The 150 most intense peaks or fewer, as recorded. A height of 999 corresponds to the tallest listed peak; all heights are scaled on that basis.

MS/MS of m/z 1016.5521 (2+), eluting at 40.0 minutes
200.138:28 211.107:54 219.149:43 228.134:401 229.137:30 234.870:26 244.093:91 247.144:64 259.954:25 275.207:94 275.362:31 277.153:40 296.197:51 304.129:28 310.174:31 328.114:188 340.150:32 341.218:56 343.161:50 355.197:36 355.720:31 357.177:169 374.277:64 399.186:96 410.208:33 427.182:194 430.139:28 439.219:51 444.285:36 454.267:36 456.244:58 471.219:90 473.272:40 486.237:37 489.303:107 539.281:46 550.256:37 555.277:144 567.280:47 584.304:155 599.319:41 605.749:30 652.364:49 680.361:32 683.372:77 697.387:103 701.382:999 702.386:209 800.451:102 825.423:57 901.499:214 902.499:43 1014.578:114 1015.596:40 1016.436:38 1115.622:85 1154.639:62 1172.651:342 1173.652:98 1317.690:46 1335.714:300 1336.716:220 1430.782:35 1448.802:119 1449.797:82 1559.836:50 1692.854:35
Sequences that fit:
1. INIDQLYGTLTVPDDVKK	near certain
Mods: none
Elemental formula: C91H150N22O30
Calculated monoisotopic mass: 2031.0888 Da
Matched intensity: 83%
From protein: Peptidase family S33 (Fjoh_1717, A5FJ69)
Neutral mass: 2031.090 Da
Order taken from the database: I1-N2, P13-D14
Assignments:
275.207: y2
374.277: y3
489.303: y4
701.382: y6
800.451: y7
901.499: y8
1014.578: y9
1115.622: y10
1172.651: y11
1335.714: y12
1448.802: y13
228.134: b2
341.218: b3
456.244: b4
584.304: b5
697.387: b6
683.372: y6-H2O
1154.639: y11-H2O
1430.782: y13-H2O
1559.836: y14-NH3
211.107: b2-NH3
439.219: b4-NH3
567.280: b5-NH3
680.361: b6-NH3
200.138: a2
244.093: int(DQ)
277.153: int(LY)
328.114: int(PDD)
343.161: int(NID)
357.177: int(IDQ)
427.182: int(VPDD)
471.219: int(NIDQ)
555.277: int(PDDVK)
229.137: b2 13C
702.386: y6 13C
902.499: y8 13C
1173.652: y11 13C
1336.716: y12 13C
1449.797: y13 13C

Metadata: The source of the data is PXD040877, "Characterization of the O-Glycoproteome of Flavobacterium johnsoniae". The sample was obtained from Flavobacterium johnsoniae UW101. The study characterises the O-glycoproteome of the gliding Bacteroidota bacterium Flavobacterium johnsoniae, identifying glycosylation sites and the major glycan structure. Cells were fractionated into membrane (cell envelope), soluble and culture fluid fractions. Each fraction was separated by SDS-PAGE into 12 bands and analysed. Recorded for this sample: strain: UW101; extract: SDS-PAGE gel bands, trypsin digest. Digested with trypsin. Instrument | Orbitrap Fusion Lumos.